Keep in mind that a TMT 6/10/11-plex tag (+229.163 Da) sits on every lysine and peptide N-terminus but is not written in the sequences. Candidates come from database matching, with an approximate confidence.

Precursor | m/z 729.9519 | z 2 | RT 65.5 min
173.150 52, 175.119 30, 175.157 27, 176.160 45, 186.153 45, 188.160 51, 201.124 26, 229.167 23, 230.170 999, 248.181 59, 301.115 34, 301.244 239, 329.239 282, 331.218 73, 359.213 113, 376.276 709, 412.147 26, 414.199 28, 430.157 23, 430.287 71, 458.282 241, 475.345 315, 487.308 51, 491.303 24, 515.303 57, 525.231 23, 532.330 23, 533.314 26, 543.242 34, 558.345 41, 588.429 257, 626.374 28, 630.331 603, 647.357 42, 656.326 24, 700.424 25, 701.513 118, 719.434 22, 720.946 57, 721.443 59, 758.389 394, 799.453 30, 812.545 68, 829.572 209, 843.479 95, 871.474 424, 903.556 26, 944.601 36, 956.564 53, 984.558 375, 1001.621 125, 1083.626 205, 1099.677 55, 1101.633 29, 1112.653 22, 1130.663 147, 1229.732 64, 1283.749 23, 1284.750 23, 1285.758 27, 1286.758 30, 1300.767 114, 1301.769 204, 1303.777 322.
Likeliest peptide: VEGDQLLVK, high, 99%
PTMs: only the fixed ones
Molecular formula: C60[13C]8H117N13[15N]2O19
Bonds covered: 8 of 8
Protein match: RH40246p (Dmel\CG5612, Q8SXF2)
Protein's organism: Drosophila melanogaster
Observed mass: 1457.889 Da
Order not shown by the fragments: none
What each peak is: 230.170 -> intact tag | 301.115 -> int(GDQ) | 301.244 -> a1 | 329.239 -> b1 | 376.276 -> y1 | 414.199 -> int(GDQL) | 430.157 -> int(EGDQ) | 430.287 -> a2 | 458.282 -> b2 | 475.345 -> y2 | 487.308 -> a3 | 515.303 -> b3 | 588.429 -> y3 | 630.331 -> b4 | 701.513 -> y4 | 720.946 -> precursor-H2O++ | 721.443 -> precursor-NH3++ | 758.389 -> b5 | 812.545 -> y5-NH3 | 829.572 -> y5 | 843.479 -> a6 | 871.474 -> b6 | 944.601 -> y6 | 956.564 -> a7 | 984.558 -> b7 | 1001.621 -> y7 | 1083.626 -> b8 | 1112.653 -> y8-H2O | 1130.663 -> y8

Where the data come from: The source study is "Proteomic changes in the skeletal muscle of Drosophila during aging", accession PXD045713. Material from Drosophila melanogaster was analysed. Conditions of this sample: run type: fraction series; strain: w1118; material: thorax (skeletal muscle), male; mixed conditions: age 1 week and 8 weeks; fraction: 15. Digestion was done with trypsin. The spectra come from Orbitrap Fusion, and fragmentation was by HCD.